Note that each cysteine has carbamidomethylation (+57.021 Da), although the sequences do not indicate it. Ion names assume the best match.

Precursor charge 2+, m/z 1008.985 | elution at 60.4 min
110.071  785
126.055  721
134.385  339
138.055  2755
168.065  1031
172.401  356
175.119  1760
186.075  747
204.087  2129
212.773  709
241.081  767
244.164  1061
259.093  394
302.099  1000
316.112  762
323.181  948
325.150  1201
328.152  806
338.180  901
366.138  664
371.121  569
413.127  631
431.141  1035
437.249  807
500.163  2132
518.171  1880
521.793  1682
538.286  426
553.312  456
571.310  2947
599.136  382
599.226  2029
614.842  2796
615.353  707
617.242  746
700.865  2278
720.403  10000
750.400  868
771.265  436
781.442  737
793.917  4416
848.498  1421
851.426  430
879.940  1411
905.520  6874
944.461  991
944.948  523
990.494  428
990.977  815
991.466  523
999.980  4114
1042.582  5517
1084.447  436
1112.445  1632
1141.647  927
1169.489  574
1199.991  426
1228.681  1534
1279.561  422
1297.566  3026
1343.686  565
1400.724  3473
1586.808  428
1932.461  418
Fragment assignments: 175.119 = y1+ +R, 338.180 = y2+ +Y, 437.249 = y3+ +V, 720.403 = y6+ +PSV, 848.498 = y7+ +K, 905.520 = y8+ +G, 1042.582 = y9+ +H, 521.793 = y9++, 1141.647 = y10+ +V, 1228.681 = y11+ +S, 614.842 = y11++, 1400.724 = y13+ +GD, 700.865 = y13++, 750.400 = y14++ +V, 1586.808 = y15+ +S, 793.917 = y15++, 851.426 = y16++ +D, 879.940 = y17++ +G, 944.461 = y18++ +E, 259.093 = b2+ +[+42.0106]-SE, 316.112 = b3+ +G, 431.141 = b4+ +D, 518.171 = b5+ +S, 617.242 = b6+ +V, 1112.445 = b11+, 1297.566 = b13+ +GK, 241.081 = b2-H2O+, 413.127 = b4-H2O+, 500.163 = b5-H2O+, 599.226 = b6-H2O+, 1279.561 = b13-H2O+, 1084.447 = a11+, 999.980 = prec-H2O++, 302.099 = internal-EGD, 323.181 = internal-HGK, 110.071 = immonium H
Best match: [+42.0106]-SEGDSVGDSVHGKPSVVYR
Probability: 0.99
Other possibilities: none close
Modified residues: acetylation on the N-terminus
Chemical formula: C85H133N25O32
Calculated monoisotopic mass: 2015.9548 Da
Cleavages seen: 15 of 18
Taxon: Mus musculus
Observed mass: 2015.955 Da

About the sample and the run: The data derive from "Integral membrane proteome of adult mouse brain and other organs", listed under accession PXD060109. The biological source of the sample is Mus musculus. Recorded for this sample: genotype: wild type; material: kidney; extract: integral membrane fraction (carbonate-extracted); time: adult. Enzyme used for proteolysis: trypsin.